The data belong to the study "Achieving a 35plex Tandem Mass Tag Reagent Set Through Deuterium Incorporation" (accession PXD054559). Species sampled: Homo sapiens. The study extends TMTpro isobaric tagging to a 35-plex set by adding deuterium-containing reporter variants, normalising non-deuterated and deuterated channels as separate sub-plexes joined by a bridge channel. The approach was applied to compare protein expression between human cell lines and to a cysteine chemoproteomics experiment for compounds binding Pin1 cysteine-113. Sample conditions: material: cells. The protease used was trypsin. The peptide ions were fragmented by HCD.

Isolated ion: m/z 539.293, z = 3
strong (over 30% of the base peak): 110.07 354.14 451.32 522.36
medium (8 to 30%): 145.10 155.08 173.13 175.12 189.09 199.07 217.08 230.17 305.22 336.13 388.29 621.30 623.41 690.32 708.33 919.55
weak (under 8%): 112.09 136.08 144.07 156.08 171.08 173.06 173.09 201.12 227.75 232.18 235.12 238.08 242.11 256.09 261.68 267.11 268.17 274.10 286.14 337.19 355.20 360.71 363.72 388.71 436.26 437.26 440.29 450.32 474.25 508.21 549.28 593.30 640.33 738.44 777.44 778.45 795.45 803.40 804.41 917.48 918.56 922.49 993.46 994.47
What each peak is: y1 +K[TMTpro] = 451.32; y2 +A = 522.36; y2 2+ = 261.68; y3 +T = 623.41; y4 +D = 738.44; y5 +G = 795.45; b2 +SE = 217.08; b3 +H = 354.14; b5 +PG = 508.21; b6 +L = 621.30; b7 +S = 708.33; b10 +IGD = 993.46; y4-H2O 2+ = 360.71; y5-H2O = 777.44; b2-H2O = 199.07; b3-H2O = 336.13; b7-H2O = 690.32; b8-H2O = 803.40; a2 = 189.09; a6 = 593.30; internal-TA-CO = 145.10; internal-PG = 155.08; internal-GD = 173.06; internal-TA = 173.09; internal-LS-CO = 173.13; internal-LS = 201.12; internal-HP = 235.12; internal-GDT-H2O = 256.09; internal-EH = 267.11; internal-PGL = 268.17; internal-GDT = 274.10; internal-IGD = 286.14; internal-PGLS = 355.20; Imm-H = 110.07; tag ion = 305.22
Proposed peptide: SEHPGLSIGDTAK[TMTpro]
Estimated probability: 99%
Molecular formula: C63[13C]7H115N17[15N]2O24; Theoretical neutral mass: 1614.8538 Da; Explained intensity: 76%; Bond coverage: 10 of 12; Protein: High mobility group protein B2 (HMGB2, P26583); Taxon: Homo sapiens; Measured neutral mass: 1614.857 Da; Order taken from the database: S1-E2, P4-G5